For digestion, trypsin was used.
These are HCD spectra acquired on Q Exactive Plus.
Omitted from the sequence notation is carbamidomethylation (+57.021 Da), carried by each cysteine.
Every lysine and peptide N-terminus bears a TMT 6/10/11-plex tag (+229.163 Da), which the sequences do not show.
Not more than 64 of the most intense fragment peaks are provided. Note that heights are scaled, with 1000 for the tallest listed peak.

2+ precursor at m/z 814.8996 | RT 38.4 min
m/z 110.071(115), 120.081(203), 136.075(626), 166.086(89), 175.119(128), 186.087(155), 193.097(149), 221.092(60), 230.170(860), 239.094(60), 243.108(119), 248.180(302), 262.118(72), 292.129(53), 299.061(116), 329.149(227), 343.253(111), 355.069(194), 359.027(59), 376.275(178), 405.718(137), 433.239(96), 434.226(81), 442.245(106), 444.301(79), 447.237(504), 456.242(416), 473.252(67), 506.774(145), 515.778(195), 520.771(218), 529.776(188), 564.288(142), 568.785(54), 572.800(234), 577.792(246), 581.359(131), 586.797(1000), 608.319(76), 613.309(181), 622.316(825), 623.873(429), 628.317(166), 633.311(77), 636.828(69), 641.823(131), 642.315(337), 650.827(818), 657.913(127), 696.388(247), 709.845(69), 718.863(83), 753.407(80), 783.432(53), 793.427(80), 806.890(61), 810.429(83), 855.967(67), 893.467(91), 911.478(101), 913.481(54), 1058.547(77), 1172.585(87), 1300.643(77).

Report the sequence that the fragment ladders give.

The precursor, m/z 814.8996 with charge state 2+, has neutral mass 1627.785 Da.

Beginning at a proton (1.007), read the b ions from the N-terminus:
b1 343.253: +342.246 = L/I with the terminal +229.16
b2 444.301: +101.048 = T
b3 581.359: +137.058 = H
b4 696.388: +115.029 = D
b5 753.407: +57.019 = G
b6 810.429: +57.022 = G
b7 911.478: +101.049 = T
b8 1058.547: +147.069 = F
b9 1172.585: +114.038 = N
b? 1300.643: +128.058 = maybe Q, or A + G; order not shown
From the final b ion to the full peptide (MH+, water subtracted): 310.14 = maybe F + Y; order not shown

That gives LTHDGGTFN[gap 128.058][gap 310.14]; these steps do not settle the rest. L = Leu or Ile.

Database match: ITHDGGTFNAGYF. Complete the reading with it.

The gap of 128.058 is AG, calculated 128.059.
The gap of 310.14 is YF, calculated 310.132.
Total: 1627.783 Da calculated, 1627.785 Da from the precursor.

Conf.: 99%
Fragment annotation: 110.07 [imm(H)] | 120.08 [imm(F)] | 136.08 [imm(Y)] | 166.09 [y1+] | 186.09 [int(NA)] | 193.10 [int(GY-CO)] | 221.09 [int(GY)] | 230.17 [whole tag] | 243.11 [int(NAG)] | 262.12 [int(FN)] | 292.13 [int(AGY)] | 329.15 [y2+] | 343.25 [b1+] | 405.72 [b6++] | 444.30 [b2+] | 447.24 [b7-H2O++] | 456.24 [b7++] | 520.77 [b8-H2O++] | 529.78 [b8++] | 577.79 [b9-H2O++] | 581.36 [b3+] | 586.80 [b9++] | 613.31 [b10-H2O++] | 622.32 [b10++] | 641.82 [b11-H2O++] | 642.32 [b11-NH3++] | 650.83 [b11++] | 696.39 [b4+] | 753.41 [b5+] | 810.43 [b6+] | 893.47 [b7-H2O+] | 911.48 [b7+] | 1058.55 [b8+] | 1172.59 [b9+] | 1300.64 [b11+]